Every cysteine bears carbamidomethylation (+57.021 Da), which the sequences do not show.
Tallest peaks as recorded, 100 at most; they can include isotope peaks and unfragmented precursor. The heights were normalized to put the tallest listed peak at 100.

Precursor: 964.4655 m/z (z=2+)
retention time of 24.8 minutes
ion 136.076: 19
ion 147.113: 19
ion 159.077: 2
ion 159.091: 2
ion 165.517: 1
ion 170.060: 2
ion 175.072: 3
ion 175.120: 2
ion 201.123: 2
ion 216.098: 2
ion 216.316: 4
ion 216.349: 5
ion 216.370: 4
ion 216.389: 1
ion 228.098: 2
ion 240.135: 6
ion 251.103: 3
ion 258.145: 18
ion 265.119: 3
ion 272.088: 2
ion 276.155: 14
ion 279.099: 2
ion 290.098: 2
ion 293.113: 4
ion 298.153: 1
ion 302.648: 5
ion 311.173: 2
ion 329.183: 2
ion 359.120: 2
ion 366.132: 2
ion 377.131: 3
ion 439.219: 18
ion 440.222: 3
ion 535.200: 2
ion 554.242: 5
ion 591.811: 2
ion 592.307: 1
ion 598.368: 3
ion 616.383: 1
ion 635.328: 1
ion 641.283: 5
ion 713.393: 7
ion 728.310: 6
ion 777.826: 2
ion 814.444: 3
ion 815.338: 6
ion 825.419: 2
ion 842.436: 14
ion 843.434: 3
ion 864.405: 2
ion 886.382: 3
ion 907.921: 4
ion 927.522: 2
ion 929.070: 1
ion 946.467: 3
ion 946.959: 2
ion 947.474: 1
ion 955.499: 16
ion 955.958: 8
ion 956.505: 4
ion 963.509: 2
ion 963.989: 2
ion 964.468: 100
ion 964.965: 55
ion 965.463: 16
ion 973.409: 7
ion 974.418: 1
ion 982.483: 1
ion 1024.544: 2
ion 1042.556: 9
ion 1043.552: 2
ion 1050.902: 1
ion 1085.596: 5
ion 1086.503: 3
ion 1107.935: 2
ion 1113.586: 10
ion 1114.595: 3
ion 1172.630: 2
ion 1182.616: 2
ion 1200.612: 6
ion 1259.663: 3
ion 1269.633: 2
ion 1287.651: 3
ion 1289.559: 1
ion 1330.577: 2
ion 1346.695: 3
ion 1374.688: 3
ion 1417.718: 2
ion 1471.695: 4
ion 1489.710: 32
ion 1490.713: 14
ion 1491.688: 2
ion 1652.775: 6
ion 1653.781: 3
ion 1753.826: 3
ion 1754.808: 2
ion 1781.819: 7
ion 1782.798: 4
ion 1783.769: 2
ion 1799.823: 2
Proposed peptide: ISQLRDEISASSSDYEK, probability 99%
PTMs: none
Theoretical neutral mass: 1926.9171 Da
Mass error: -0.3 ppm
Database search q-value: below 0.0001
Protein: Heat shock protein 60 (EmuJ_001190900, A0A068XUP7)
Organism: Echinococcus multilocularis
Neutral mass: 1926.916 Da
Residues whose order the peaks leave open: L4-R5
Fragment annotation:
136.076: imm(Y)
147.113: y1
159.077: int(SA)
175.072: int(SS)
201.123: b2
216.098: int(SQ)
251.103: int(DY-28)
258.145: y2-18
265.119: int(YE-28)
272.088: int(SSD-18)
276.155: y2
279.099: int(DY)
290.098: int(SSD)
293.113: int(YE)
311.173: b3-18
329.183: b3
366.132: int(SDY)
377.131: int(SSSD)
439.219: y3
440.222: y3+i
554.242: y4
591.811: b11-18(2+)
598.368: b5
635.328: b12-18(2+)
641.283: y5
713.393: b6
728.310: y6
814.444: a7
815.338: y7
825.419: b7-17
842.436: b7
843.434: b7+i
864.405: y15(2+)
886.382: y8
907.921: y16(2+)
955.958: precursor-17(2+)
964.468: precursor(2+)
964.965: precursor(2+)+i
965.463: precursor(2+)+2i
973.409: y9
974.418: y9+i
1024.544: b9-18
1042.556: b9
1043.552: b9+i
1085.596: a10
1086.503: y10
1113.586: b10
1114.595: b10+i
1172.630: a11
1182.616: b11-18
1200.612: b11
1259.663: a12
1269.633: b12-18
1287.651: b12
1330.577: y12
1346.695: a13
1374.688: b13
1471.695: b14-18
1489.710: b14
1490.713: b14+i
1652.775: b15
1653.781: b15+i
1753.826: a16
1781.819: b16

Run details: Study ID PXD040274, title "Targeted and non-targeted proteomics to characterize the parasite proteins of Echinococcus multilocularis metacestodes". Sample organism: Echinococcus multilocularis. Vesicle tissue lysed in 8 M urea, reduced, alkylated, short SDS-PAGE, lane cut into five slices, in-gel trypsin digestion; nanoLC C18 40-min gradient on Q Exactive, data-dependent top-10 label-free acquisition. Experimental condition: material: metacestode vesicle tissue; method: nanoLC C18, Q Exactive, data-dependent label-free. Protein cleavage by trypsin. MS2 fragmentation method: HCD.